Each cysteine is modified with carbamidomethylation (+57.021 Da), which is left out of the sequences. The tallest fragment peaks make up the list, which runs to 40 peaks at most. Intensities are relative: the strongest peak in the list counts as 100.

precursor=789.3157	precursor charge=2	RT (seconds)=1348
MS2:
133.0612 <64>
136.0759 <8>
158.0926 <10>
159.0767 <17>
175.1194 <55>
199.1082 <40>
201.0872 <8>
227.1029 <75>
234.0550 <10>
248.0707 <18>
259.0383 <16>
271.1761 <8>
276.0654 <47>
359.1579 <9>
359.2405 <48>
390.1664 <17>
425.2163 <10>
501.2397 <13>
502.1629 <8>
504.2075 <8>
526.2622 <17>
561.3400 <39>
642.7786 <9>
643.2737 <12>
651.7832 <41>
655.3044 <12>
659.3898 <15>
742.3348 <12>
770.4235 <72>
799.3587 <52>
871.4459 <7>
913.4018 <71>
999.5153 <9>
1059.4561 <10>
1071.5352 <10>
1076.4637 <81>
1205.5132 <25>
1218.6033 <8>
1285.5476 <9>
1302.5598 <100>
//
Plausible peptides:
1) DCPEYNGSETSYR (0.99)
Calculated monoisotopic mass: 1576.6100 Da | Intensity explained: 66% | Bond coverage: 10 of 12 | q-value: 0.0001 | Neutral mass: 1576.617 Da | Residues the ladder does not order: D1-C2, S11-Y12
Peaks accounted for: 175.12 -> y1, 425.22 -> y3, 526.26 -> y4, 655.30 -> y5, 742.33 -> y6, 799.36 -> y7, 913.40 -> y8, 1076.46 -> y9, 1205.51 -> y10, 1302.56 -> y11, 651.78 -> y11 2+, 276.07 -> b2, 502.16 -> b4, 158.09 -> y1-NH3, 642.78 -> y11-H2O 2+, 643.27 -> y11-NH3 2+, 248.07 -> a2, 199.11 -> int. PE-CO, 227.10 -> int. PE, 390.17 -> int. PEY, 504.21 -> int. PEYN, 136.08 -> immonium Y

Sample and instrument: Proteins were proteolysed with trypsin. Acquired with HCD fragmentation.